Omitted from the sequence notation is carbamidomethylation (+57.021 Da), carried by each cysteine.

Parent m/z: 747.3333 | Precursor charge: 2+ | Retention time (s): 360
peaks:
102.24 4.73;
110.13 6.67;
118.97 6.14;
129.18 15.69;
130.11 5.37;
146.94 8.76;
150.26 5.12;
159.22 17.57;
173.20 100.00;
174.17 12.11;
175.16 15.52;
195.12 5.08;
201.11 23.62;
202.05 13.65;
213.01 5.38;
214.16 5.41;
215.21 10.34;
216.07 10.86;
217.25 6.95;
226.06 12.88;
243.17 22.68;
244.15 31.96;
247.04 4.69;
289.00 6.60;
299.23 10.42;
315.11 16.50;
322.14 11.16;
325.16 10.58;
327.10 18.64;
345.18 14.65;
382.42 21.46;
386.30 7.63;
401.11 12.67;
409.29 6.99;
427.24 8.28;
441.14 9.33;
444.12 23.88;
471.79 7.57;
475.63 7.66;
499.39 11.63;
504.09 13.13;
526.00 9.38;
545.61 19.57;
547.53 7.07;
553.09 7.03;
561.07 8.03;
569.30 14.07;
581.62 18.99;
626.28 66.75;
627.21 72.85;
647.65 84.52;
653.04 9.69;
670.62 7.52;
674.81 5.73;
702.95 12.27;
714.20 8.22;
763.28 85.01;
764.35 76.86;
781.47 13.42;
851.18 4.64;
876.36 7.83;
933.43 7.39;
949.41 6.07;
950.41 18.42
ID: TVNETWHGSCFR [99%]
PTMs: only the fixed ones; Molecular formula: C64H92N20O20S; Precursor error: +0.2 ppm; Bonds covered: 9 of 11
Explained peaks: 175.16: y1 | 322.14: y2 | 569.30: y4 | 626.28: y5 | 763.28: y6 | 382.42: y6²⁺ | 949.41: y7 | 526.00: y8²⁺ | 647.65: y10²⁺ | 201.11: b2 | 315.11: b3 | 444.12: b4 | 427.24: b4-NH3 | 714.20: b6-NH3 | 173.20: a2 | 110.13: immonium H | 159.22: immonium W

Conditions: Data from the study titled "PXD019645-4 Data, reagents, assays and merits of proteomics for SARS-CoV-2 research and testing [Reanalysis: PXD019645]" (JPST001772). Proteolysis was carried out with trypsin. Note that the instrument was Orbitrap Fusion Lumos. The fragment scans are low resolution (about ±0.5 m/z).